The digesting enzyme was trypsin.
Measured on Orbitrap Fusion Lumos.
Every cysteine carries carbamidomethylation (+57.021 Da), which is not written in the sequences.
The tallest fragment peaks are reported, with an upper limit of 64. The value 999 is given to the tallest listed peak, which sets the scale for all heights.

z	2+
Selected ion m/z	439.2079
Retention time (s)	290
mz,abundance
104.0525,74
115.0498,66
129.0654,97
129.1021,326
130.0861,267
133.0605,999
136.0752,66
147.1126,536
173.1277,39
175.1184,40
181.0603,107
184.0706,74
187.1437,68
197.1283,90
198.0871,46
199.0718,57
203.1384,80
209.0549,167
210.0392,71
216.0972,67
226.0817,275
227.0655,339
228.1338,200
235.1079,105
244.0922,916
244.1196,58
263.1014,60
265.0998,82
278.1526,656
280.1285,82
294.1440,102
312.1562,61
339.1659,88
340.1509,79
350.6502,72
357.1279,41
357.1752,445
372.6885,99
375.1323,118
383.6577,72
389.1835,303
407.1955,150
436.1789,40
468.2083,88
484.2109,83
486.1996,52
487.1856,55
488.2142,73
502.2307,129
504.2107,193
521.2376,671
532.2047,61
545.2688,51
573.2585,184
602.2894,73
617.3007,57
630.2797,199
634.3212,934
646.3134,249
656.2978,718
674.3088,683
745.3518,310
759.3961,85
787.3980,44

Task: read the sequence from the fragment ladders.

A precursor at m/z 439.2079 with charge 2+ means a neutral mass of 876.401 Da.

y-ion ladder, read starting at the C-terminus, from H2O plus a proton (19.018):
y1 147.1126: +128.0948 = K
y2 278.1526: +131.0400 = M
y3 407.1955: +129.0429 = E
y4 521.2376: +114.0421 = N
y5 634.3212: +113.0836 = L/I
Intact peptide (MH+) less the final y ion: 243.09 = a gap consistent with D + Q, or E + N, or G + W

b ions read from the N-terminal end; the starting point is a proton (1.007):
b2 244.0922: +243.0849 = a gap consistent with D + Q, or E + N, or G + W
b3 357.1752: +113.0830 = L/I

Result: [243.0849 Da]LNEMK, incomplete where a mass is shown. Leu and Ile weigh the same, so both are written L.

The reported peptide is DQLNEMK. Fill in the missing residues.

- DQ: calculated 243.086, observed 243.0849
Calculated mass 876.401 Da; observed 876.401 Da.

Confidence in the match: confident
Annotated peaks: imm. M at 104.0525 | y(1)-H2O at 129.1021 | y(1)-NH3 at 130.0861 | y(1) at 147.1126 | a(2) at 216.0972 | b(2)-H2O at 226.0817 | b(2)-NH3 at 227.0655 | LN internal at 228.1338 | b(2) at 244.0922 | y(2) at 278.1526 | b(3)-H2O at 339.1659 | b(3)-NH3 at 340.1509 | b(3) at 357.1752 | y(6)-H2O^2 at 372.6885 | NEM internal at 375.1323 | y(3)-H2O at 389.1835 | y(3) at 407.1955 | LNEM internal at 488.2142 | y(4)-NH3 at 504.2107 | y(4) at 521.2376 | y(5)-NH3 at 617.3007 | y(5) at 634.3212 | y(6)-NH3 at 745.3518